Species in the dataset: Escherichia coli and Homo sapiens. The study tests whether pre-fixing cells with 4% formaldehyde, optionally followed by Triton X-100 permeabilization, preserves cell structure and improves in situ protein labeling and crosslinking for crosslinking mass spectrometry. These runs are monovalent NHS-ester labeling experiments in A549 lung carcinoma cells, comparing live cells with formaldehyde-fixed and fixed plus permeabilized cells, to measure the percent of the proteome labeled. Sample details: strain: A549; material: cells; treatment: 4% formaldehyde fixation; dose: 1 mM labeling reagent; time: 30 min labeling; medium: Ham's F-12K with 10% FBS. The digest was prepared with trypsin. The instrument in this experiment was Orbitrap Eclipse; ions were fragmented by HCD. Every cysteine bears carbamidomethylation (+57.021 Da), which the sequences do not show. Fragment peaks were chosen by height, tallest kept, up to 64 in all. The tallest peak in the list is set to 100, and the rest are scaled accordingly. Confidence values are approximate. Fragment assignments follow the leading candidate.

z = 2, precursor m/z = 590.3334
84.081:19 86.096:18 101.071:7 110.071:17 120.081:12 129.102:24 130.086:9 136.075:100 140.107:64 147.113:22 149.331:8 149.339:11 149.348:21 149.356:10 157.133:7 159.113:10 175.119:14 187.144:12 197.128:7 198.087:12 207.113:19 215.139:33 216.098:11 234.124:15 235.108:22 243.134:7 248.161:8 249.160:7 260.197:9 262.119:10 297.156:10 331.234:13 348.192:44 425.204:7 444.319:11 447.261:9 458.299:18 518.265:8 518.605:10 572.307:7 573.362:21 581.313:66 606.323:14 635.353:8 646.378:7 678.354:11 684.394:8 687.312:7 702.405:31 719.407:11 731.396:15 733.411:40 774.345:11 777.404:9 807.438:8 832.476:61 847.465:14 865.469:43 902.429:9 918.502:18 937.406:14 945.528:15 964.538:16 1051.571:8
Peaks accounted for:
147.113: y1 +K
248.161: y2 +T
458.299: y4 +PL
646.378: y6 +TS
733.411: y7 +S
832.476: y8 +V
348.192: b2 +YK(prop)
447.261: b3 +V
129.102: y1-H2O
130.086: y1-NH3
84.081: immonium K-NH3
86.096: immonium L/I
136.075: immonium Y
First choice: YK(prop)VSTSPLTK (strong)
Molecular formula: C54H90N12O17 | Theoretical neutral mass: 1178.6547 Da | Explained intensity: 33% | Bonds covered: 6 of 9 | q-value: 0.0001